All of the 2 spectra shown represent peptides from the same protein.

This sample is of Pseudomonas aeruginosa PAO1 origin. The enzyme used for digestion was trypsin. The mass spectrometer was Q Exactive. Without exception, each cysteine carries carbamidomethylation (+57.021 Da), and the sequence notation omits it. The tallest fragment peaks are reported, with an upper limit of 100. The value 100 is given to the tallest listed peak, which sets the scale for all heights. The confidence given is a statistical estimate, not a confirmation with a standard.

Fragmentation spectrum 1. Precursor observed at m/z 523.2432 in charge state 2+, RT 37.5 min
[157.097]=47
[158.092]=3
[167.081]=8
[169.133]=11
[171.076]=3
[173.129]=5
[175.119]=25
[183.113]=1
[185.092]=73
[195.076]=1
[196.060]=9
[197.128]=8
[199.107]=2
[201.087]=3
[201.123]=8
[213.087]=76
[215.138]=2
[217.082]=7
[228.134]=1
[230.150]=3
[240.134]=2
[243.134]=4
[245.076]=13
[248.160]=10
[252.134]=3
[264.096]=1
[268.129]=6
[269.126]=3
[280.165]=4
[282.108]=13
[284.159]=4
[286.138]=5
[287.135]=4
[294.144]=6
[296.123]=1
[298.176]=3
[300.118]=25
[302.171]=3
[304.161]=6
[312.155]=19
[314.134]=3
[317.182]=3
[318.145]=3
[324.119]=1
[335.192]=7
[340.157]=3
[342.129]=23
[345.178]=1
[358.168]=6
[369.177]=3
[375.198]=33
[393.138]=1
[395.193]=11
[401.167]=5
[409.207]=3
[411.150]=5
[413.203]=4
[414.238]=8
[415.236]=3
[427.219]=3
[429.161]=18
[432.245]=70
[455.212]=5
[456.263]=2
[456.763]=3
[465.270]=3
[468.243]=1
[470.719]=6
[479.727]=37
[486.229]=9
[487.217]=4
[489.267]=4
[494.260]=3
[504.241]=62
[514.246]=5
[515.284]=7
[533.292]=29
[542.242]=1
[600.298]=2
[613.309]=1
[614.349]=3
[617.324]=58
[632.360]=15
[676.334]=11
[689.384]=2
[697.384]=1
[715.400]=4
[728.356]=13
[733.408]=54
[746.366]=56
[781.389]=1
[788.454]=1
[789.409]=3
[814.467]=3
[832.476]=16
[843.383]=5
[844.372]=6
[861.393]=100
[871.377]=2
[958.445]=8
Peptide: SPDEIEAER
Certainty: confident
Fragment ions: 157.097 is a2+; 158.092 is y1-NH3+; 167.081 is b2-H2O+; 175.119 is y1+; 185.092 is b2+; 201.087 is int EA; 213.087 is int PD; 215.138 is int EI-CO; 217.082 is int DE-CO; 243.134 is int EI; 245.076 is int DE; 282.108 is b3-H2O+; 287.135 is y2-NH3+; 300.118 is b3+; 304.161 is y2+; 324.119 is int PDE-H2O; 342.129 is int PDE; 358.168 is y3-NH3+; 375.198 is y3+; 401.167 is a4+; 411.150 is b4-H2O+; 429.161 is b4+; 455.212 is int PDEI; 470.719 is y8-H2O++; 479.727 is y8++; 486.229 is y4-H2O+; 487.217 is y4-NH3+; 504.241 is y4+; 514.246 is a5+; 542.242 is b5+; 600.298 is y5-NH3+; 617.324 is y5+; 728.356 is y6-H2O+; 746.366 is y6+; 843.383 is y7-H2O+; 844.372 is y7-NH3+; 861.393 is y7+; 958.445 is y8+

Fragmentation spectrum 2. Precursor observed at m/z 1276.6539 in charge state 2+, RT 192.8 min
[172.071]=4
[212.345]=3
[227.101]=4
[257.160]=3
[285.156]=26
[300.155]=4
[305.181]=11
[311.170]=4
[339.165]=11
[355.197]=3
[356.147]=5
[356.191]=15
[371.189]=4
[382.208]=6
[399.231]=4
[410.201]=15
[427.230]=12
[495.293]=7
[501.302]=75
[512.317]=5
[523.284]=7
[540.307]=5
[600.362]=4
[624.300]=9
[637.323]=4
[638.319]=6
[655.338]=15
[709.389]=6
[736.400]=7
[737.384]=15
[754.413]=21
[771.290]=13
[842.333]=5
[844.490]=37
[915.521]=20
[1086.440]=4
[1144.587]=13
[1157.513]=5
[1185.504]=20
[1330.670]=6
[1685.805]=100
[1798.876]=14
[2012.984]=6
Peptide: NGLAALDVIPEEWGGDAPFVPVSAK
Certainty: confident
Fragment ions: 172.071 is b2+; 227.101 is int PE; 257.160 is a3+; 285.156 is b3+; 300.155 is int ALD; 305.181 is y3+; 339.165 is b4-NH3+; 355.197 is int PVSA; 356.191 is b4+; 371.189 is int AALD; 399.231 is a5+; 410.201 is b5-NH3+; 427.230 is b5+; 501.302 is y5+; 512.317 is a6+; 523.284 is b6-NH3+; 540.307 is b6+; 600.362 is y6+; 637.323 is b7-H2O+; 638.319 is b7-NH3+; 655.338 is b7+; 736.400 is b8-H2O+; 737.384 is b8-NH3+; 754.413 is b8+; 844.490 is y8+; 915.521 is y9+; 1144.587 is y12+; 1330.670 is y13+; 1685.805 is y16+; 1798.876 is y17+; 2012.984 is y19+

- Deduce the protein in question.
  Translation initiation factor IF-2 (infB, Q9HV55).

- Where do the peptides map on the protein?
  SPDEIEAER (96-104), NGLAALDVIPEEWGGDAPFVPVSAK (463-487).

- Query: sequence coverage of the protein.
  The covered part amounts to 34 of 840 residues (4%).